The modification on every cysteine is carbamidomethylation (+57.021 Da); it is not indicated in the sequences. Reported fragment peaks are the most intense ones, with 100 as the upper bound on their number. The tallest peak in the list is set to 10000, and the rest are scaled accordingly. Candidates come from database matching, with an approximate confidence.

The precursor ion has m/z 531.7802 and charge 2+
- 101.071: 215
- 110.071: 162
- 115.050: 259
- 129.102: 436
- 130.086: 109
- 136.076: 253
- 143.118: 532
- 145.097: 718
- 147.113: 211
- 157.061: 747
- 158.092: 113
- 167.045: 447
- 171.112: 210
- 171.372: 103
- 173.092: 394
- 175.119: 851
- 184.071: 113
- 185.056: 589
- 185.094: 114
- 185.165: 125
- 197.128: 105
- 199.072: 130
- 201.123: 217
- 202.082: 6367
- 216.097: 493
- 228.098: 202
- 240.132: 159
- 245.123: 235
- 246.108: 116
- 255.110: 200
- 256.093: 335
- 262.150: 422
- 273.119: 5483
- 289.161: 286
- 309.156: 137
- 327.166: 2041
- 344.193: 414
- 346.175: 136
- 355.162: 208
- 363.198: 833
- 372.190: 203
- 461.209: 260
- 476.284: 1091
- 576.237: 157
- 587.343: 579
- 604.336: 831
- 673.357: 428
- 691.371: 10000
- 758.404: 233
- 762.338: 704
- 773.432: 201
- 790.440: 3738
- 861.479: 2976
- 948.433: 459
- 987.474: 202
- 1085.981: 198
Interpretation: SNAVSQLTSR
Match confidence: firm
Other possibilities: none
Elemental formula: C42H75N15O17
Theoretical neutral mass: 1061.5465 Da
Explained intensity: 78%
Bond coverage: 8 of 9
Protein: Occludin-Related Y (ORY, Q5LJN3)
Protein positions: 337-346
Neutral mass: 1061.546 Da
Matched peaks: 175.119 y1, 262.150 y2, 363.198 y3, 476.284 y4, 604.336 y5, 691.371 y6, 790.440 y7, 861.479 y8, 202.082 b2, 273.119 b3, 372.190 b4, 158.092 y1-NH3, 346.175 y3-NH3, 673.357 y6-H2O, 184.071 b2-H2O, 185.056 b2-NH3, 255.110 b3-H2O, 256.093 b3-NH3, 355.162 b4-NH3, 245.123 a3, 344.193 a4, 143.118 int. AV-CO, 171.112 int. AV, 216.097 int. SQ, 101.071 imm(Q)

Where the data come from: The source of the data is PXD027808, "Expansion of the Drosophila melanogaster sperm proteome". Sample species: Drosophila melanogaster. Sample conditions: strain: w1118; material: sperm from seminal vesicles; time: 7 days old; medium: cornmeal medium. Protein cleavage by trypsin. Spectra were acquired on Q Exactive.